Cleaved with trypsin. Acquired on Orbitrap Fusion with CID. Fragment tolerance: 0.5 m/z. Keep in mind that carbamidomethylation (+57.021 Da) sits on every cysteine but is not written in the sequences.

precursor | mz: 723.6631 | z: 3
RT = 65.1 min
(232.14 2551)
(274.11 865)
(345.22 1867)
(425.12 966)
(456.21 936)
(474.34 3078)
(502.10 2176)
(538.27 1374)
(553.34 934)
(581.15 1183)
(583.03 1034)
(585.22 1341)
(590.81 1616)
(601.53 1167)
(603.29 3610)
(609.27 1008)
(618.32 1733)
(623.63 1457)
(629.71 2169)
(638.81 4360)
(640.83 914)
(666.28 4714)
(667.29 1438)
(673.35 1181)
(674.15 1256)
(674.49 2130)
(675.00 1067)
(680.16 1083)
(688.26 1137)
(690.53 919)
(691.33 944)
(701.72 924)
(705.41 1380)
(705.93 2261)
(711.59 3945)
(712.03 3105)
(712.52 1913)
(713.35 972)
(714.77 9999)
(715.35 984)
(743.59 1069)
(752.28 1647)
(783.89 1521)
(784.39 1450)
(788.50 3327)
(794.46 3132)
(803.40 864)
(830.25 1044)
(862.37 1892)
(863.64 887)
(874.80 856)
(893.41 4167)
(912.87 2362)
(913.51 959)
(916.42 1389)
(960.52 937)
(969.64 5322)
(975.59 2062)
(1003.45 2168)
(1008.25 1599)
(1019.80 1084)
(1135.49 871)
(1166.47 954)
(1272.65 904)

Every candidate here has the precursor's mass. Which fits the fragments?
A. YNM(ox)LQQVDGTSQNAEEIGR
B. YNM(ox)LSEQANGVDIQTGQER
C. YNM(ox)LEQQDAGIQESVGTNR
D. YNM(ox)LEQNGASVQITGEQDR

Best fit: A
Matches among the b and y ions: 20 for A, 4 for B, 10 for C and 8 for D.

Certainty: 99%
Labelled peaks: 232.14 [y2]; 345.22 [y3]; 425.12 [b3]; 456.21 [y4-H2O]; 474.34 [y4]; 538.27 [b4]; 581.15 [y11 2+]; 603.29 [y5]; 618.32 [b11-H2O 2+]; 638.81 [y12 2+]; 666.28 [b5]; 667.29 [b5 isotope]; 688.26 [y13 2+]; 691.33 [b12 2+]; 752.28 [y14 2+]; 783.89 [b14 2+]; 788.50 [y7]; 794.46 [b6]; 893.41 [b7]; 912.87 [b16 2+]; 916.42 [y8]; 960.52 [b17-H2O 2+]; 969.64 [b17 2+]; 1003.45 [y9 or y18 2+]; 1166.47 [b10]